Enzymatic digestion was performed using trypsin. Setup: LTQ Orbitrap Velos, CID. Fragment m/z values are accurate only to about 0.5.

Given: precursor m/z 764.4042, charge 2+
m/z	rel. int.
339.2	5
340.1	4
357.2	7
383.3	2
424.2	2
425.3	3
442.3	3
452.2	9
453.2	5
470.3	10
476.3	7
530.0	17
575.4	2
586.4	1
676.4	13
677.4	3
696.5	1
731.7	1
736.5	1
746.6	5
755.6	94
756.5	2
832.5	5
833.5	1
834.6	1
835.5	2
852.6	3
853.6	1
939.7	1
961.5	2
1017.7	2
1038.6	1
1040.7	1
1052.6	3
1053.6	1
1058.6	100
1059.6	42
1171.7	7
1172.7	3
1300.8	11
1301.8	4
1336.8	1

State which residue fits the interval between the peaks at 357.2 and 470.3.
With a residue mass of 113.1, leucine or isoleucine (L/I) matches the gap of 113.1.

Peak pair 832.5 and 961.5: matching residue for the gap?
Difference 129.0, in line with glutamate (E) (residue mass 129.0).

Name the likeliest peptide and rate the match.
QVEIPEGVTVSVDR
Confidence: 99%

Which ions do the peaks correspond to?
[(476.3, "y4"), (575.4, "y5"), (676.4, "y6"), (832.5, "y8"), (961.5, "y9"), (1058.6, "y10"), (530.0, "y10++"), (1171.7, "y11"), (1300.8, "y12"), (357.2, "b3"), (470.3, "b4"), (852.6, "b8"), (1052.6, "b10"), (339.2, "b3-H2O"), (452.2, "b4-H2O"), (835.5, "b8-NH3"), (442.3, "a4"), (755.6, "precursor-H2O++"), (677.4, "y6 iso1"), (833.5, "y8 iso1"), (853.6, "b8 iso1"), (1053.6, "b10 iso1"), (1059.6, "y10 iso1"), (1172.7, "y11 iso1"), (1301.8, "y12 iso1")]

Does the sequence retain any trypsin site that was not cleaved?
No missed cleavages.